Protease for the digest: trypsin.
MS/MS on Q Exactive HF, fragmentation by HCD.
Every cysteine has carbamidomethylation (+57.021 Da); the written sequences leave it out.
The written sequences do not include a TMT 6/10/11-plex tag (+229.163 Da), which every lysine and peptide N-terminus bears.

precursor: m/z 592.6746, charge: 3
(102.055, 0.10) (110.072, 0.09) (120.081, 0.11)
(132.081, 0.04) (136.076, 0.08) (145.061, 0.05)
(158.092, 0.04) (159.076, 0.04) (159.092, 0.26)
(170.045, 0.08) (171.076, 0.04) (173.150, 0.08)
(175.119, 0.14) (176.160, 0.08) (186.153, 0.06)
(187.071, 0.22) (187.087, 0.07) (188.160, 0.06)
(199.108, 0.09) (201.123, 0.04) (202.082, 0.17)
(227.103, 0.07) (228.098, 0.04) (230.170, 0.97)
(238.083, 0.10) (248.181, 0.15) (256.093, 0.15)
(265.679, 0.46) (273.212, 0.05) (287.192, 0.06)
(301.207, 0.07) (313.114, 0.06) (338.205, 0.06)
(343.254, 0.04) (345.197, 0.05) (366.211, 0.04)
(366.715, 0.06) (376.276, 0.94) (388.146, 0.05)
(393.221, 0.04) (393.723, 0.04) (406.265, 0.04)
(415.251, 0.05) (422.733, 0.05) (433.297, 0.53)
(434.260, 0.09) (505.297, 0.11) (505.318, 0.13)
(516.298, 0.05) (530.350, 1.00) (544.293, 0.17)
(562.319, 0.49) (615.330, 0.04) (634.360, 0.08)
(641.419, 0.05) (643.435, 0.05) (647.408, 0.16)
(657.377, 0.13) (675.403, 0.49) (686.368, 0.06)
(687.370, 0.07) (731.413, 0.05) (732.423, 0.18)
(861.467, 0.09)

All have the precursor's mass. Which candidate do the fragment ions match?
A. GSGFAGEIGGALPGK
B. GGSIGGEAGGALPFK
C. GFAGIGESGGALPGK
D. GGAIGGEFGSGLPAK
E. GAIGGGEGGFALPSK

Answer: C (GFAGIGESGGALPGK).

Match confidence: near certain, 99%
Assigned peaks: y1 376.276; y2 433.297; y3 530.350; y3²⁺ 265.679; y4 643.435; b1 287.192; b2 434.260; b3 505.297; b4 562.319; b5 675.403; b6 732.423; b7 861.467; a2 406.265; a5 647.408; SG internal 145.061; GE-CO internal 159.076; GE internal 187.071; SGG internal 202.082; Imm-E 102.055; Imm-F 120.081; intact tag 230.170